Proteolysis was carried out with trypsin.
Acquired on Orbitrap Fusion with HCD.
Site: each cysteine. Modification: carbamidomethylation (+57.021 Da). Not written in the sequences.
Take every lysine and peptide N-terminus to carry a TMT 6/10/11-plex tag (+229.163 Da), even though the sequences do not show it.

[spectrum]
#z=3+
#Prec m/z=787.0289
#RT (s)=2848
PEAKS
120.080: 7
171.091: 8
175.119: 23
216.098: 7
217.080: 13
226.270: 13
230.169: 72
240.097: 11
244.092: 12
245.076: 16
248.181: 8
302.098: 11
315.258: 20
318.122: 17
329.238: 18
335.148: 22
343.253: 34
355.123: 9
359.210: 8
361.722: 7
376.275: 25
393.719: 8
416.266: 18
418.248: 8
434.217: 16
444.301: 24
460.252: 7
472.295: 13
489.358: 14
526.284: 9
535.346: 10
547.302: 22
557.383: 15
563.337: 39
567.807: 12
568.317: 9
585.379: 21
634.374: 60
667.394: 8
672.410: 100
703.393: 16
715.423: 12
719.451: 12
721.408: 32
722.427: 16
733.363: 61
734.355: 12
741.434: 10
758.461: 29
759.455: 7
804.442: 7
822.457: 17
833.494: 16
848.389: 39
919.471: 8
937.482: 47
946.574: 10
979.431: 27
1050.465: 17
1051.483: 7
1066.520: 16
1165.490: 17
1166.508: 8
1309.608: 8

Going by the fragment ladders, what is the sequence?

The precursor at m/z 787.0289, charge 3+, has a neutral mass of 2358.065 Da.

y series, C-terminal end first, starting from the mass of water plus a proton (19.018):
y1 175.119: +156.101 = R
y2 335.148: +160.029 = C(+57.02)
y3 434.217: +99.069 = V
y4 547.302: +113.085 = L/I
y ion 733.363: +186.061 = possibly W, or A + D, or E + G (order not shown)
y ion 848.389: +115.026 = D
y ion 979.431: +131.042 = M
y ion 1050.465: +71.034 = A
y ion 1165.490: +115.025 = D
The last y ion falls 1193.58 short of MH+, which corresponds to a stretch of undetermined residues

b series, read from the N-terminus, beginning at a proton (1.007):
b1 329.238: +328.231 = V with the terminal +229.16
b2 416.266: +87.028 = S
b3 563.337: +147.071 = F
b4 634.374: +71.037 = A
b5 721.408: +87.034 = S
b6 822.457: +101.049 = T
b7 937.482: +115.025 = D
b8 1066.520: +129.038 = E
b10 1309.608: +243.088 = possibly D + Q, or E + N, or G + W (order not shown)

b 1066.520 plus y 1165.490 differs from the neutral mass plus two protons by 128.07 = Q

The steps fix VSFASTDEQDAMD(186.061 Da)LVCR, where a mass stands for residues that they leave open. L is written for L/I.

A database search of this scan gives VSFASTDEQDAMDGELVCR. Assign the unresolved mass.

186.061 Da is GE, whose residues add up to 186.064.
Whole peptide: calculated 2358.067 Da, measured 2358.065.

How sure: near certain, 99%
Marked peaks:
120.080 → imm F
175.119 → y1+
216.098 → internal QD-CO
217.080 → internal TD
230.169 → tag ion
244.092 → internal QD
245.076 → internal DE
302.098 → internal DGE
318.122 → y2-NH3+
329.238 → b1+
335.148 → y2+
416.266 → b2+
434.217 → y3+
535.346 → a3+
547.302 → y4+
563.337 → b3+
634.374 → b4+
703.393 → b5-H2O+
721.408 → b5+
733.363 → y6+
804.442 → b6-H2O+
822.457 → b6+
848.389 → y7+
919.471 → b7-H2O+
937.482 → b7+
979.431 → y8+
1050.465 → y9+
1066.520 → b8+
1165.490 → y10+
1309.608 → b10+